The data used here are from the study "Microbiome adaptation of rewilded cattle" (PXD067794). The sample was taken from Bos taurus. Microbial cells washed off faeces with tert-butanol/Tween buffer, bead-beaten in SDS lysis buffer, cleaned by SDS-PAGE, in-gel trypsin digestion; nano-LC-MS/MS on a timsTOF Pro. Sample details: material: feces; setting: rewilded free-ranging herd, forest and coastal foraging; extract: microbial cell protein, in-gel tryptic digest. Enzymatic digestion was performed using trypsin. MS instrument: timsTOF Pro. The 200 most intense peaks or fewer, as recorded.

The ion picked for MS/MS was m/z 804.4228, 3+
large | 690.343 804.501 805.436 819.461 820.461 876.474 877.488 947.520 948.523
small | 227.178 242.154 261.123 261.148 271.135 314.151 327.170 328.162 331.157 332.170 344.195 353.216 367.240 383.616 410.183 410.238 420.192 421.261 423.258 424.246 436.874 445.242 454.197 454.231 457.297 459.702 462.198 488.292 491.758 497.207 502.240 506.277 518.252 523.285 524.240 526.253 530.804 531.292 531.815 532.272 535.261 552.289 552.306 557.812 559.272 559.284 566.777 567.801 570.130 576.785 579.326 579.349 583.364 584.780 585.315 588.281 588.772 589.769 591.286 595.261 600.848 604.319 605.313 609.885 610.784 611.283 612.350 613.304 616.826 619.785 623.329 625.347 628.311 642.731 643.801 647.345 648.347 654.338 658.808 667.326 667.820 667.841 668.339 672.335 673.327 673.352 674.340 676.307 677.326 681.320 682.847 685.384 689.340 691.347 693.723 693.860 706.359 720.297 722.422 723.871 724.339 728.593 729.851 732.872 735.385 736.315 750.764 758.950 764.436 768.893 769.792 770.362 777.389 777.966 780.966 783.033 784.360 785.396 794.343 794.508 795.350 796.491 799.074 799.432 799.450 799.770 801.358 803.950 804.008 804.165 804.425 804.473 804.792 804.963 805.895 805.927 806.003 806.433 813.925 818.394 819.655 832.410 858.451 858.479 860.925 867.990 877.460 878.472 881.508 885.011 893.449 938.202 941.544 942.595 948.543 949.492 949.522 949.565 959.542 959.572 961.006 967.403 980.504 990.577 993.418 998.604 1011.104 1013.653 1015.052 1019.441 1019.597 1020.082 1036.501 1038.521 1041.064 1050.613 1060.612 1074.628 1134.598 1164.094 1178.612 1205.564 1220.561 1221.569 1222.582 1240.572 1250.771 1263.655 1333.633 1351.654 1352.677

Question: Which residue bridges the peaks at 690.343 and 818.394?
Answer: Gap of 128.051 observed, consistent with residue mass 128.059 for glutamine (Q).

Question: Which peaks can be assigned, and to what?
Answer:
  331.16 b4
  410.24 y7²⁺
  423.26 y3
  462.20 QAFD internal
  530.80 y10²⁺
  552.31 y4
  559.28 PYVQA internal
  591.29 b6
  623.33 y5
  672.34 b7-H2O
  673.35 PVAEYL internal
  690.34 b7
  691.35 b7 M+1
  801.36 b8-NH3
  818.39 b8
  819.46 y7
  820.46 y7 M+1
  858.48 y8-H2O
  876.47 y8
  947.52 y9
  948.52 y9 M+1
  949.52 y9 M+2
  1036.50 b10
  1041.06 y19²⁺
  1060.61 y10
  1220.56 b12-H2O
  1221.57 b12-H2O M+1
  1222.58 b12-H2O M+2
  1333.63 b13-H2O
  1351.65 b13

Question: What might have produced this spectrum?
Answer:
1. AGTTPYVQAFDSLLAGPVAEYLK	near certain

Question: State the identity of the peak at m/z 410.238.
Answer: m/z 410.238 is identified as y7²⁺, representing the last 7 residues (PVAEYLK), charge 2+.

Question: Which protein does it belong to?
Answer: Adenylyl cyclase-associated protein 1 (CAP1, Q3SYV4), residues 38 to 60.

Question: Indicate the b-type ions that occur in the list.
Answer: b4, b6, b7, b8, b10 and b13.

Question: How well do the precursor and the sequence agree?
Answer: We calculate m/z 804.4213, so the error is +1.9 ppm.